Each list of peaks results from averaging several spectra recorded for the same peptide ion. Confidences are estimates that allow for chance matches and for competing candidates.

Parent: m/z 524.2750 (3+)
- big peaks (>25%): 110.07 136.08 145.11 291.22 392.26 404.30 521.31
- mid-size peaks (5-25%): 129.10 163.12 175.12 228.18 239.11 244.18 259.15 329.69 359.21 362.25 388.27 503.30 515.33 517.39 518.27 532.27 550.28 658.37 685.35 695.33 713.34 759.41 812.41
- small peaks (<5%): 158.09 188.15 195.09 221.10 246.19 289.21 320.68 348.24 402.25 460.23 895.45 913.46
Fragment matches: y1 (291.22), tag ion (145.11), y2 (392.26), Imm-H (110.07), y3 (521.31), Imm-Y (136.08), y3-H2O (503.30), y4 2+ (329.69), y4 (658.37), b5-H2O (695.33), b4-H2O (532.27), b4 (550.28), b5 (713.34), internal TH (239.11), y5 (759.41), b1 (259.15), b6 (812.41), a5 (685.35), parent-H2O 3+ (518.27), b7-H2O (895.45), b7 (913.46), internal TH-H2O (221.10), y4-H2O 2+ (320.68)
Call: [iTRAQ4plex]-NFGSYVTHETK[iTRAQ4plex] (prob. 0.99)
Modifications: an iTRAQ 4-plex tag on the N-terminus and an iTRAQ 4-plex tag on K11 | Formula: C65[13C]6H107N17[15N]2O21 | Share of listed intensity explained: 77% | Cleavages seen: 8 of 10

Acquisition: The sample under study is from Plasmodium falciparum. Fragmentation was done with HCD.